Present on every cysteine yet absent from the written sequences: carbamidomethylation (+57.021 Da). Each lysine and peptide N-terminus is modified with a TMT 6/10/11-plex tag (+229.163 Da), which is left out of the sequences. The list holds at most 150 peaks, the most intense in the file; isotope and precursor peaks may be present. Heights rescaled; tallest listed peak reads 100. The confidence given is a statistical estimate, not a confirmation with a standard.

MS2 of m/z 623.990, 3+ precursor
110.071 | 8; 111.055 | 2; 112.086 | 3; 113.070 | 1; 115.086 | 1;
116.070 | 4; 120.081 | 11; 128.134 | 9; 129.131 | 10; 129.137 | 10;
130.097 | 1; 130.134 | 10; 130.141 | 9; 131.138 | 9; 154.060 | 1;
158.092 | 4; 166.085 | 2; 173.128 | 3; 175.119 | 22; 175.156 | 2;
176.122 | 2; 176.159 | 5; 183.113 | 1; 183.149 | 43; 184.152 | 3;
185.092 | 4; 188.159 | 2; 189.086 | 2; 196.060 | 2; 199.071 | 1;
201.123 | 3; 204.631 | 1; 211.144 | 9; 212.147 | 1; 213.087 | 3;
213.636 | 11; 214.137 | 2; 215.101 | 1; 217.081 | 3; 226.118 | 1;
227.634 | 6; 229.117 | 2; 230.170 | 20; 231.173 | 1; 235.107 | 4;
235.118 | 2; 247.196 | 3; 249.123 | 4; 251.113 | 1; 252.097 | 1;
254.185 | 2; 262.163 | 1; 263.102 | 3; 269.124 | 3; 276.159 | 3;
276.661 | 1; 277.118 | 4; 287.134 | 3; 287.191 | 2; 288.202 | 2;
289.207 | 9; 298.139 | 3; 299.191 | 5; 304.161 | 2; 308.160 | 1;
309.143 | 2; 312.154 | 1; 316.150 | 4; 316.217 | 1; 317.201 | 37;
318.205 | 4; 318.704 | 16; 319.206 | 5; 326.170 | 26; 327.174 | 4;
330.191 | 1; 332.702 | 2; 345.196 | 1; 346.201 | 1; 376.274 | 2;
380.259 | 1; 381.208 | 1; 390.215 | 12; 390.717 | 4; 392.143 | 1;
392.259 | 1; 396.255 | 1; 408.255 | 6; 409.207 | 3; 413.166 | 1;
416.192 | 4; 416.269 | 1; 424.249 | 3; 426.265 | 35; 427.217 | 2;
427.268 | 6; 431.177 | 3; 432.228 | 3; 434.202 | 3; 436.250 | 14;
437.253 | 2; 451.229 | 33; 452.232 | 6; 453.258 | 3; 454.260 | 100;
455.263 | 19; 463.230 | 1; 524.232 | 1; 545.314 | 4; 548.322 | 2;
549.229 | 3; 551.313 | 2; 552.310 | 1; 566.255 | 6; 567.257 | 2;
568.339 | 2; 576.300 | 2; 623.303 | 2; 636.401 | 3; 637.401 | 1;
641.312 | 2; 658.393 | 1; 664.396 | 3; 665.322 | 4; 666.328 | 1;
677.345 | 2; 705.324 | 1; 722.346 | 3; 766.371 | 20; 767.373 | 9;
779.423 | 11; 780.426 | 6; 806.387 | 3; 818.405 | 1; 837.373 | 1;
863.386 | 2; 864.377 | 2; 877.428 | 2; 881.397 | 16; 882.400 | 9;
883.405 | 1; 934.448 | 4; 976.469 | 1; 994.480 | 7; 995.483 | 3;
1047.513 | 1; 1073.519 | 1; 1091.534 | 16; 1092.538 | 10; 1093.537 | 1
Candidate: SHPLDPIDTVDFER - 0.99
PTMs: only the fixed ones | Elemental formula: C80[13C]4H129N20[15N]O27 | Theoretical neutral mass: 1868.9471 Da | Share of listed intensity explained: 83% | Backbone bonds with an ion: 13 of 13 | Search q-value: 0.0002 | Order not shown by the fragments: none
Fragment matches: 454.260 b2 | 183.149 internal PL-CO | 317.201 b1 | 426.265 a2 | 451.229 y3 | 326.170 internal PLD | 175.119 y1 | 766.371 y6 | 230.170 tag ion | 455.263 b2 isotope | 1091.534 y9 | 881.397 y7 | 436.250 b2-H2O | 390.215 b5 2+ | 779.423 b5 | 120.081 F immonium | 1092.538 y9 isotope | 129.131 tag reporter | 130.134 tag reporter | 129.137 tag reporter | 767.373 y6 isotope | 211.144 internal PL | 130.141 tag reporter | 128.134 tag reporter | 289.207 a1 | 131.138 tag reporter | 882.400 y7 isotope | 110.071 H immonium | 994.480 y8 | 427.268 a2 isotope | 566.255 y4 | 780.426 b5 isotope | 452.232 y3 isotope | 227.634 b2 2+ | 327.174 internal PLD isotope | 235.107 internal DF-CO | 249.123 internal FE-CO | 158.092 y1-NH3 | 390.717 b5 2+ isotope | 316.150 internal DTV | 665.322 y5 | 318.205 b1 isotope | 185.092 internal DP-CO | 277.118 internal FE | 434.202 y3-NH3 | 298.139 internal DTV-H2O | 173.128 internal TV-CO | 287.134 y2-NH3 | 549.229 y4-NH3 | 184.152 internal PL-CO isotope | 213.087 internal DP | 217.081 internal DT | 276.159 b3 2+ | 664.396 b4 | 201.123 internal TV | 636.401 a4 | 995.483 y8 isotope | 263.102 internal DF | 431.177 internal DTVD | 112.086 R-NH3 immonium | 304.161 y2 | 189.086 internal DT-CO | 864.377 y7-NH3 | 235.118 internal HP | 427.217 internal PIDT | 551.313 b3 | 863.386 y7-H2O | 567.257 y4 isotope | 641.312 internal PIDTVD | 332.702 b4 2+ | 176.122 y1 isotope | 437.253 b2-H2O isotope | 229.117 internal LD | 883.405 y7 2nd isotope | 666.328 y5 isotope | 226.118 y3 2+ | 231.173 tag ion isotope | 381.208 b5-H2O 2+ | 637.401 a4 isotope | 392.143 internal DFE | 1093.537 y9 2nd isotope | 276.661 b3 2+ isotope | 199.071 internal DT-H2O | 976.469 y8-H2O | 463.230 internal HPLD | 215.101 internal VD | 212.147 internal PL isotope | 183.113 internal TV-H2O | 1073.519 y9-H2O

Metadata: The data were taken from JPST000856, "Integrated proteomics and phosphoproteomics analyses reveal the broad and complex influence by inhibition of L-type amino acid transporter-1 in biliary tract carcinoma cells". Sample origin: Homo sapiens. Experimental condition: strain: KKU-213; material: biliary tract cancer cells; extract: whole proteome. Digestion protease: trypsin. Measurements were performed with Q Exactive as the instrument.